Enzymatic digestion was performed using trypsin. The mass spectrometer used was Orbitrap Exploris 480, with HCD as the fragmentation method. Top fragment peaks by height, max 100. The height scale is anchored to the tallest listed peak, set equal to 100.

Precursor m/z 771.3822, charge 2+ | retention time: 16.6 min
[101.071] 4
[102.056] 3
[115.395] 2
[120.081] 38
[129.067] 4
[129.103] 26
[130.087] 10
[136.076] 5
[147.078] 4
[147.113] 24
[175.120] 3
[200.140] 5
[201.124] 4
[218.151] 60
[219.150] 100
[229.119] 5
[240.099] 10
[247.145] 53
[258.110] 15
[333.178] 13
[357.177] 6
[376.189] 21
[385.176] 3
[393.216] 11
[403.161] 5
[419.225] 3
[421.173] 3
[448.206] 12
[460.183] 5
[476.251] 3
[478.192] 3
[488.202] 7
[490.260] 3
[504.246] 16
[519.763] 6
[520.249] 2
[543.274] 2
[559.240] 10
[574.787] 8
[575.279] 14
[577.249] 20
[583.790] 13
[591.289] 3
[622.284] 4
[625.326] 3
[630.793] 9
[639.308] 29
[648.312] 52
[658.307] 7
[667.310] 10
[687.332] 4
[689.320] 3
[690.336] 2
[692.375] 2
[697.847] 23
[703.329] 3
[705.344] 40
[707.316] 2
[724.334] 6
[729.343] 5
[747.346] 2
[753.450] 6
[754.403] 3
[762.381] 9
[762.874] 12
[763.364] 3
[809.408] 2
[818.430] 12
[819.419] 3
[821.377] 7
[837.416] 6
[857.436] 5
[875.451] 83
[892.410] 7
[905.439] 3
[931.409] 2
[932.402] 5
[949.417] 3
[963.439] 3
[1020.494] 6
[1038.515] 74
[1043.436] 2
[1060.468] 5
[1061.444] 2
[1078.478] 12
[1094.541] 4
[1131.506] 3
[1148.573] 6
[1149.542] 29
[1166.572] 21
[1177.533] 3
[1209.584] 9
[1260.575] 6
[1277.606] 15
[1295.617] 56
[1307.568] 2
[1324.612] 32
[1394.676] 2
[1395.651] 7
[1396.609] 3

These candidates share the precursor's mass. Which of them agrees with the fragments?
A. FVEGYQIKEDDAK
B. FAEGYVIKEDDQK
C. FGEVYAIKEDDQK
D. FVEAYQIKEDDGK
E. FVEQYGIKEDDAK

E.

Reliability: 0.99
Ion assignments: immonium Q = 101.07, immonium E = 102.06, immonium F = 120.08, y1-H2O = 129.10, y1-NH3 = 130.09, immonium Y = 136.08, y1 = 147.11, y2-H2O = 200.14, y2-NH3 = 201.12, y2 = 218.15, a2 = 219.15, VE internal = 229.12, EQ-H2O internal = 240.10, b2 = 247.15, EQ internal = 258.11, y3 = 333.18, VEQ internal = 357.18, b3 = 376.19, EQY-H2O internal = 403.16, EQY internal = 421.17, y4 = 448.21, a4 = 476.25, EQYG internal = 478.19, KEDD internal = 488.20, b4 = 504.25, y9^2+ = 519.76, y5-H2O = 559.24, y10-H2O^2+ = 574.79, y10-NH3^2+ = 575.28, y5 = 577.25, y10^2+ = 583.79, y11-H2O^2+ = 639.31, y11^2+ = 648.31, b5 = 667.31, y6-H2O = 687.33, b12-H2O^2+ = 689.32, y12^2+ = 697.85, y6 = 705.34, b6 = 724.33, parent-H2O^2+ = 762.38, parent-NH3^2+ = 762.87, y7 = 818.43, b7 = 837.42, y8-H2O = 857.44, y8 = 875.45, y9 = 1038.52, y10-H2O = 1148.57, y10-NH3 = 1149.54, y10 = 1166.57, b10 = 1209.58, y11-H2O = 1277.61, y11 = 1295.62, b11 = 1324.61, y12 = 1394.68, b12 = 1395.65